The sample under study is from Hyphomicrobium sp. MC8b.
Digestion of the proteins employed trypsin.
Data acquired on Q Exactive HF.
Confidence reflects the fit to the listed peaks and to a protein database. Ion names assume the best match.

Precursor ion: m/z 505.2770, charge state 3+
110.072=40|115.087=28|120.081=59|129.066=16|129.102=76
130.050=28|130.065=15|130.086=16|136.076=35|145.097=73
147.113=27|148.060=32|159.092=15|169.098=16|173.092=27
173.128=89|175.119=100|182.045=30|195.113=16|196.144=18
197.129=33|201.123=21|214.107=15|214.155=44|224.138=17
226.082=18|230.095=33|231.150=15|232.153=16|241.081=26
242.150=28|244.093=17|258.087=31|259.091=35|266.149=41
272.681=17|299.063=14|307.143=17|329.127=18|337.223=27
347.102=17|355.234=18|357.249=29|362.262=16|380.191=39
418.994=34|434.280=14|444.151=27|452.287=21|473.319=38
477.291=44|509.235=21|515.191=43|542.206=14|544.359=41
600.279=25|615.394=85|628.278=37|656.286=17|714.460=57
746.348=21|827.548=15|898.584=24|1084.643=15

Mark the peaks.
175.119 [y1]; 473.319 [y4]; 544.359 [y5]; 272.681 [y5^2]; 615.394 [y6]; 714.460 [y7]; 827.548 [y8]; 898.584 [y9]

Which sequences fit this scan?
1. TGPC[+57.0215]AEAIVAAGLKR | 99%

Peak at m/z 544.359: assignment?
The identity of the m/z 544.359 peak is y5: the last 5 residues (AGLKR), charge 1+.

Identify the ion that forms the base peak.
It is y1 at m/z 175.119: the last residue (R), charge 1+.